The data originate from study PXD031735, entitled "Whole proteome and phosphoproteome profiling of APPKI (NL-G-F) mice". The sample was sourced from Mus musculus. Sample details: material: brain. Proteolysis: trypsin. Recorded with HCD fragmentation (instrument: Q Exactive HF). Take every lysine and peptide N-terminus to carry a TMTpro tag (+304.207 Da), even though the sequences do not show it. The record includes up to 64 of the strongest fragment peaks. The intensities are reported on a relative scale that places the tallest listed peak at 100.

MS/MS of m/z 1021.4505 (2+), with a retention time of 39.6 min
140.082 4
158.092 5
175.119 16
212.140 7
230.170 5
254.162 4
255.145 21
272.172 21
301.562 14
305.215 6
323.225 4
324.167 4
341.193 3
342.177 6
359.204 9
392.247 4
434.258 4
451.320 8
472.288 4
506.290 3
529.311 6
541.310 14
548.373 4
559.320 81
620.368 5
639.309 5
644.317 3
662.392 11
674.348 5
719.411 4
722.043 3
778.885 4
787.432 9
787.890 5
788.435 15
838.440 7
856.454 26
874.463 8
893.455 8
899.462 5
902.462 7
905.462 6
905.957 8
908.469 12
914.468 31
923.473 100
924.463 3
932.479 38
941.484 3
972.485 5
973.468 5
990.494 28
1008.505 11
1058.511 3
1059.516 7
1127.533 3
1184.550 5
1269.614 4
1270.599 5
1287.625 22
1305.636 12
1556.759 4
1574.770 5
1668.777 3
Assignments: 559.320 y_5; 990.494 b_7-H3PO4; 856.454 y_8-H3PO4; 255.145 y_2-NH3; 272.172 y_2; 175.119 y_1; 788.435 b_5-H3PO4; 541.310 y_5-H2O; 662.392 b_3; 787.432 y_7; 359.204 y_3; 342.177 y_3-NH3; 305.215 whole tag; 158.092 y_1-NH3; 674.348 y_6; 392.247 b_1; 472.288 y_4; 254.162 y_2-H2O; 719.411 b_4; 1058.511 y_10-H3PO4; 506.290 b_2; 341.193 y_3-H2O
Candidates, best first:
1. SNRGS(ph)SDS(ph)LDSLSPR (confidence 95%)
Elemental formula: C69[13C]7H131N23[15N]2O36P2; Calculated monoisotopic mass: 2040.8839 Da; Precursor mass error: +1.2 ppm; Share of listed intensity explained: 42%; Bond coverage: 11 of 14; Protein match: Neurabin-1 (Ppp1r9a, H3BJD6); Organism: Mus musculus; Neutral mass: 2040.886 Da; Order not shown by the fragments: S5-S8